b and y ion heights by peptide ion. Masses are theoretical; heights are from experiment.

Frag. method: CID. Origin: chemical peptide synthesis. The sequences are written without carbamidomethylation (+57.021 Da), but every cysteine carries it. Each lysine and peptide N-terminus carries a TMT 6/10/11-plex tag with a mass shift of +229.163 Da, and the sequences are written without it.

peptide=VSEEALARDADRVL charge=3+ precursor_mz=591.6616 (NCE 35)
<pre>
329.239   6 (b1);
387.271   33 (y3);
416.271   3 (b2);
458.254   1 (y8^2+);
502.298   3 (y4);
514.796   53 (y9^2+);
543.311   7 (b8^2+);
545.313   14 (b3);
550.315   61 (y10^2+);
573.336   19 (y5);
600.825   26 (b9^2+);
614.836   23 (y11^2+);
636.343   3 (b10^2+);
674.356   34 (b4);
679.357   1 (y12^2+);
688.362   9 (y6);
693.857   100 (b11^2+);
722.873   17 (y13^2+);
745.393   20 (b5);
821.442   1 (b13^2+);
858.477   6 (b6);
929.514   3 (b7)
</pre>

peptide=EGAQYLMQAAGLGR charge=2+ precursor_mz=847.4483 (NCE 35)
<pre>
345.224   3 (y3);
359.213   43 (b1);
402.246   18 (y4);
416.234   26 (b2);
458.755   5 (y9^2+);
473.283   68 (y5);
487.271   39 (b3);
544.320   27 (y6);
604.316   4 (y11^2+);
615.330   74 (b4);
639.835   2 (y12^2+);
668.346   6 (y13^2+);
672.379   29 (y7);
778.393   82 (b5);
803.419   69 (y8);
891.477   100 (b6);
916.503   55 (y9);
1022.518   47 (b7);
1079.567   71 (y10);
1150.576   45 (b8);
1207.625   42 (y11);
1221.614   61 (b9);
1278.662   16 (y12);
1292.651   32 (b10);
1335.684   92 (y13);
1349.672   20 (b11);
1462.756   9 (b12);
1519.778   19 (b13)
</pre>

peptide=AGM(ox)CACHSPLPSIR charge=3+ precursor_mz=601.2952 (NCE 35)
<pre>
175.119   2 (y1);
288.203   4 (y2);
301.207   1 (b1);
358.229   1 (b2);
385.232   1 (y7^2+);
453.761   8 (y8^2+);
472.288   19 (y4);
505.264   6 (b3);
517.214   31 (b7^2+);
533.777   3 (y9^2+);
560.730   80 (b8^2+);
569.295   7 (y10^2+);
585.372   11 (y5);
609.257   1 (b9^2+);
665.295   13 (b4);
682.425   100 (y6);
714.325   2 (b11^2+);
722.828   2 (y12^2+);
736.332   11 (b5);
751.339   4 (y13^2+);
757.841   2 (b12^2+);
769.457   43 (y7);
814.383   7 (b13^2+);
896.363   18 (b6);
906.516   9 (y8);
1066.546   2 (y9);
1120.453   1 (b8)
</pre>

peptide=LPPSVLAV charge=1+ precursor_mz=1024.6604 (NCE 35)
<pre>
343.254   3 (b1);
440.307   1 (b2);
537.360   2 (b3);
585.361   1 (y6);
624.392   3 (b4);
682.413   100 (y7);
723.460   12 (b5);
836.544   16 (b6);
907.581   17 (b7)
</pre>

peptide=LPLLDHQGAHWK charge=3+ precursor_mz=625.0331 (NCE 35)
<pre>
343.254   27 (b1);
350.211   9 (y3^2+);
376.276   34 (y1);
414.240   6 (y5^2+);
459.784   9 (b6^2+);
478.269   6 (y6^2+);
523.813   27 (b7^2+);
546.799   100 (y7^2+);
552.324   28 (b8^2+);
553.391   5 (b3);
562.355   59 (y2);
587.843   36 (b9^2+);
604.312   5 (y8^2+);
656.372   26 (b10^2+);
660.854   2 (y9^2+);
666.475   8 (b4);
699.414   28 (y3);
717.396   3 (y10^2+);
749.412   9 (b11^2+);
765.923   57 (y11^2+);
770.451   6 (y4);
781.502   62 (b5);
827.473   29 (y5);
918.561   19 (b6);
955.531   2 (y6);
1046.620   6 (b7);
1092.590   8 (y7);
1103.641   1 (b8);
1174.678   3 (b9)
</pre>

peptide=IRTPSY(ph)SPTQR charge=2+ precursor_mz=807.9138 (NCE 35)
<pre>
303.178   12 (y2);
343.254   20 (b1);
404.225   2 (y3);
416.173   2 (y6^2+);
459.689   3 (y7^2+);
499.355   53 (b2);
501.278   49 (y4);
508.216   1 (y8^2+);
514.262   5 (b6^2+);
557.778   11 (b7^2+);
558.740   5 (y9^2+);
588.310   31 (y5);
600.403   40 (b3);
606.305   7 (b8^2+);
636.790   23 (y10^2+);
656.829   7 (b9^2+);
697.456   8 (b4);
720.858   40 (b10^2+);
784.488   32 (b5);
831.340   7 (y6);
918.372   20 (y7);
1015.424   100 (y8);
1027.517   17 (b6);
1114.550   22 (b7);
1116.472   58 (y9);
1211.602   2 (b8);
1272.573   10 (y10);
1312.650   9 (b9);
1440.709   35 (b10)
</pre>

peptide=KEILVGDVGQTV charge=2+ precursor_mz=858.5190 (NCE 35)
<pre>
503.282   2 (y5);
549.868   3 (b6^2+);
587.428   3 (b1);
607.381   100 (b7^2+);
656.916   24 (b8^2+);
675.331   2 (y7);
685.426   10 (b9^2+);
716.471   5 (b2);
749.456   49 (b10^2+);
774.399   2 (y8);
799.980   35 (b11^2+);
829.555   8 (b3);
887.483   2 (y9);
942.639   13 (b4);
1041.707   22 (b5);
1098.729   4 (b6);
1213.756   14 (b7);
1312.824   7 (b8);
1369.846   5 (b9);
1497.904   1 (b10)
</pre>